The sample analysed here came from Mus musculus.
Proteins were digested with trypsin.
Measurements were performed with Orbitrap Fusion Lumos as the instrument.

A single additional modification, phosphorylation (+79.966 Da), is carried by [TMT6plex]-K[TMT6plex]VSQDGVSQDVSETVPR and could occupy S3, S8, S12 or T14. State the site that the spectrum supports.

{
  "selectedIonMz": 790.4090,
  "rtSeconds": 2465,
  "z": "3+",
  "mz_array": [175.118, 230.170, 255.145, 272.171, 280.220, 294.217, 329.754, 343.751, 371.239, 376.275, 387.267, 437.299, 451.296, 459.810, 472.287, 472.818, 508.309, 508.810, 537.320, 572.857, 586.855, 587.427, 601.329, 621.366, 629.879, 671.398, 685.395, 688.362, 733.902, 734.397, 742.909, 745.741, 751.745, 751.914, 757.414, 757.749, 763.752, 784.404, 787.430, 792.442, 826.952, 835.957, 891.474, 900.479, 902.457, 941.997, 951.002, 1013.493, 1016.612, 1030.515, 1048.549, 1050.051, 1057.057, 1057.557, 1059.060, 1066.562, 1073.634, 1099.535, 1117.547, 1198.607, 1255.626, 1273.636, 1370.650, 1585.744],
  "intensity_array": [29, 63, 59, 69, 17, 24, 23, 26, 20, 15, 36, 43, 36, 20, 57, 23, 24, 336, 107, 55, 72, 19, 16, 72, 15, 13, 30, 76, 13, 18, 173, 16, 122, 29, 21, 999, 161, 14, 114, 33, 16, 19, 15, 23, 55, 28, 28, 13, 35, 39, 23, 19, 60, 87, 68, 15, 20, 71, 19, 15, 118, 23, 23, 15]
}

With the modification at S8, the peptide reads [TMT6plex]-K[TMT6plex]VSQDGVS[Phospho]QDVSETVPR. Checked against y6 at 688.362, y7 at 787.430 and y8 at 902.457: S8 fits, no fit for S12. The observation of b5^2 at 508.810, b6^2 at 537.320 and b7^2 at 586.855 is consistent with S8 and inconsistent with S3. A fit to y4 at 472.287, y6 at 688.362 and y7 at 787.430 is obtained with S8 and not with T14.

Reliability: firm
Assigned peaks: 757.749 parent-H3PO4^3, 508.810 b5^2, 742.909 b10-H3PO4^2, 1255.626 y12-H3PO4, 787.430 y7, 537.320 b6^2, 688.362 y6, 586.855 b7^2, 621.366 b8-H3PO4^2, 1099.535 y10-H3PO4, 272.171 y2, 230.170 whole tag, 255.145 y2-NH3, 472.287 y4, 902.457 y8, 1030.515 y9, 451.296 b4^2, 387.267 b3^2, 1016.612 b5, 792.442 b11-H3PO4^2, 685.395 b9-H3PO4^2, 175.118 y1, 951.002 b14-H3PO4^2, 343.751 b2^2, 294.217 b1^2, 900.479 b13-H3PO4^2, 1370.650 y13-H3PO4, 1073.634 b6, 371.239 y3, 587.427 b1, 835.957 b12-H3PO4^2, 601.329 y5, 1198.607 y11-H3PO4, 1585.744 y15-H3PO4, 784.404 parent-H2O^3, 1013.493 y9-NH3